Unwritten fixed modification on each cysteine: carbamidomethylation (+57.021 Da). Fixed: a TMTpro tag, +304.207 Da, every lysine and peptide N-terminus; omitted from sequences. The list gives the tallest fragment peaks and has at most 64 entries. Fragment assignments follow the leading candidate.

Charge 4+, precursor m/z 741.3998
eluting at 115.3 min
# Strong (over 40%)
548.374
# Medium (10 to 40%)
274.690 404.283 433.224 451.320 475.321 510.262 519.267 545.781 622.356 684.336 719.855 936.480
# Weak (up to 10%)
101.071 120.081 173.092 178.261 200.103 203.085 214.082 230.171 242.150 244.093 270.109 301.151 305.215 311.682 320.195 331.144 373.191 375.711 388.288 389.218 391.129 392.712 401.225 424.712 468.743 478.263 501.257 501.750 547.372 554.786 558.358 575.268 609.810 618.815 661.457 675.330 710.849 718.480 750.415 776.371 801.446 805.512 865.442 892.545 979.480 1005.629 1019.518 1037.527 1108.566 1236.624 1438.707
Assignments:
y1 +K: 451.320
y2 +P: 548.374
y2(2+): 274.690
y3 +L: 661.457
y4 +G: 718.480
y5 +S: 805.512
y6 +S: 892.545
y7 +I: 1005.629
b1 +V: 404.283
b2 +A: 475.321
b3 +M[Oxidation]: 622.356
b4 +Q: 750.415
b5 +D: 865.442
b6 +A: 936.480
b7 +T: 1037.527
b8 +A: 1108.566
b9 +Q: 1236.624
b11 +MA: 1438.707
b3-CH4SO: 558.358
b5-CH4SO: 801.446
b7-H2O: 1019.518
AT internal: 173.092
AQ internal: 200.103
MA internal: 203.085
LQ internal: 242.150
QD internal: 244.093
TAQ internal: 301.151
AQM internal: 331.144
MLQ internal: 373.191
LQF internal: 389.218
M[Oxidation]QD internal: 391.129
Q immonium: 101.071
F immonium: 120.081
intact tag: 305.215
Assignment: VAM[Oxidation]QDATAQMAMLQFISSGLPK [near certain]
Chemical formula: C117[13C]14H218N28[15N]4O38S3
Theoretical neutral mass: 2961.5623 Da
Precursor mass error: +2.6 ppm
Intensity explained: 63%
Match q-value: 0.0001
From protein: Aconitate hydratase, mitochondrial (Aco2, Q99KI0)
Protein positions: 96-117
Protein's organism: Mus musculus
Measured neutral mass: 2961.570 Da
Stretches of unproven order: M10-A11, M12-F15

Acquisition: Species of origin: Mus musculus. Recorded for this sample: material: heart. Proteins were subjected to digestion with trypsin. The fragmentation method was HCD, and the measurements were made on Orbitrap Fusion Lumos.